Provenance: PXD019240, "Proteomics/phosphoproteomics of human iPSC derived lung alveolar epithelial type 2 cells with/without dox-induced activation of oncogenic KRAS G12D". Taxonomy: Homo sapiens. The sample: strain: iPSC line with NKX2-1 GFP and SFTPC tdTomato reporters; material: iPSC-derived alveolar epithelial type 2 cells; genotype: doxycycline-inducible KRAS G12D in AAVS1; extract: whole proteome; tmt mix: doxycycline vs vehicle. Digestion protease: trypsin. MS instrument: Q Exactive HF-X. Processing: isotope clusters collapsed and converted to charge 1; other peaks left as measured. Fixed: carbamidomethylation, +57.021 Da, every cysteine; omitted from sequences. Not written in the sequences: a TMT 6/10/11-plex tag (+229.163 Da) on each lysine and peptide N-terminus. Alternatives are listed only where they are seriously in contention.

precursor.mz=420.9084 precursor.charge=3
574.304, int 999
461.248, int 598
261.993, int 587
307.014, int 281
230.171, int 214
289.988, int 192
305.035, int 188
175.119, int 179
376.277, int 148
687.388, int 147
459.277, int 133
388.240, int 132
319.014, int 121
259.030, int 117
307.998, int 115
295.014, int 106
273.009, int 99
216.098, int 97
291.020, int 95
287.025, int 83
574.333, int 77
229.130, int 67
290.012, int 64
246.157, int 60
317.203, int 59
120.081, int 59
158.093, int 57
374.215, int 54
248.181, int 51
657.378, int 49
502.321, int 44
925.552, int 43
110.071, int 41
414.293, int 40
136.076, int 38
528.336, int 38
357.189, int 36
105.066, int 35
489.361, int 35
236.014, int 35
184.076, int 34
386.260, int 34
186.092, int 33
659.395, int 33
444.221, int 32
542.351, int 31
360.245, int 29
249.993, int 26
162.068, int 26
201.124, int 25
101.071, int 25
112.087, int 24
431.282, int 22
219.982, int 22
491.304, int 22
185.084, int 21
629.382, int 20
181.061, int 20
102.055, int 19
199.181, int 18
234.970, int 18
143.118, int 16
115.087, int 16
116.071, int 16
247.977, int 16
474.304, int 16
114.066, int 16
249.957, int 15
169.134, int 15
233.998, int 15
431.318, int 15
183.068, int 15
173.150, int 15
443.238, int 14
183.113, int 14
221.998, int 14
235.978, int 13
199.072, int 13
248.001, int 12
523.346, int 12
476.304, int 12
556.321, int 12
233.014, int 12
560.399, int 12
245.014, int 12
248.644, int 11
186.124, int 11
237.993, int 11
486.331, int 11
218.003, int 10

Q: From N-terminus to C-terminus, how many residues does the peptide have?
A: 10 residues long.

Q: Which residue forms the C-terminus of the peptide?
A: Residue: arginine (R).

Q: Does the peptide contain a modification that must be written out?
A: No modification to report.

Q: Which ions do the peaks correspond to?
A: 574.304 = b4 | 461.248 = y4 | 230.171 = tag ion | 175.119 = y1 | 687.388 = b5 | 459.277 = b3 | 388.240 = b2 | 216.098 = int SQ | 574.333 = y5 | 229.130 = y2-NH3 | 246.157 = y2 | 317.203 = b1 | 158.093 = y1-NH3 | 374.215 = y3 | 357.189 = y3-NH3 | 659.395 = a5 | 444.221 = y4-NH3 | 360.245 = a2 | 201.124 = int IS | 101.071 = imm. Q | 112.087 = imm. R-NH3 | 431.282 = a3 | 443.238 = y4-H2O | 183.113 = int IS-H2O | 556.321 = y5-H2O

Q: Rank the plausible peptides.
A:
#1 SAADLISQAR (secure, 99%)

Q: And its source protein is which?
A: Dihydropyrimidinase-related protein 3 (DPYSL3, Q14195), residues 259 to 268.

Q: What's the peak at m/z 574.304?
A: Peak m/z 574.304 -> b4: the first 4 residues (SAAD), charge 1+.